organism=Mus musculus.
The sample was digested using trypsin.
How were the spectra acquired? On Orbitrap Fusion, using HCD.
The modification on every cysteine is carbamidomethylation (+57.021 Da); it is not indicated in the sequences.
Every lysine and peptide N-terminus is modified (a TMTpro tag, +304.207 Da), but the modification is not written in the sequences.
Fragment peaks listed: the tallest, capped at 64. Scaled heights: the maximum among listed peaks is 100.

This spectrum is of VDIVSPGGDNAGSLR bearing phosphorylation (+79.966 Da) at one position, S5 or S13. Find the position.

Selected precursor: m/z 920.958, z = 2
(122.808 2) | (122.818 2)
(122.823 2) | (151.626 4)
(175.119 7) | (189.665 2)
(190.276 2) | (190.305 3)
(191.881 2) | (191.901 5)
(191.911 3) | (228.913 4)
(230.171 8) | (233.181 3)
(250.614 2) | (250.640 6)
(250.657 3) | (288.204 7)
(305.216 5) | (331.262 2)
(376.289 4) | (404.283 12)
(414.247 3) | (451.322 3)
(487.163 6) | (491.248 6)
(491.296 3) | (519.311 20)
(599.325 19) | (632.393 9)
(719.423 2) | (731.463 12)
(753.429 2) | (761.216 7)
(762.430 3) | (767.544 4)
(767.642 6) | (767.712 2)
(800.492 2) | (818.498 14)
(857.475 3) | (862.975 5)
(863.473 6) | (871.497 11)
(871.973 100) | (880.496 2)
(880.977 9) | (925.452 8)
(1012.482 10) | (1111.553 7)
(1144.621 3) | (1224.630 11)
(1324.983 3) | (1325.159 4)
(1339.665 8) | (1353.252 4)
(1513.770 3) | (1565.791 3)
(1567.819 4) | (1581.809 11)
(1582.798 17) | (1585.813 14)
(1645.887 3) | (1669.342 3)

Position of the modification: S13. Written out: VDIVSPGGDNAGS(ph)LR. For b5 at 818.498 and b9 at 1144.621, S13 gives a match and placement on S5 gives none.

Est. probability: 0.99
Identified fragments: 175.119 -> y1, 288.204 -> y2, 305.216 -> tag ion, 376.289 -> a1, 404.283 -> b1, 414.247 -> y4-H3PO4, 519.311 -> b2, 599.325 -> y6-H3PO4, 632.393 -> b3, 731.463 -> b4, 800.492 -> b5-H2O, 818.498 -> b5, 871.973 -> parent-H3PO4^2, 925.452 -> y10-H3PO4, 1012.482 -> y11-H3PO4, 1111.553 -> y12-H3PO4, 1144.621 -> b9, 1224.630 -> y13-H3PO4, 1339.665 -> y14-H3PO4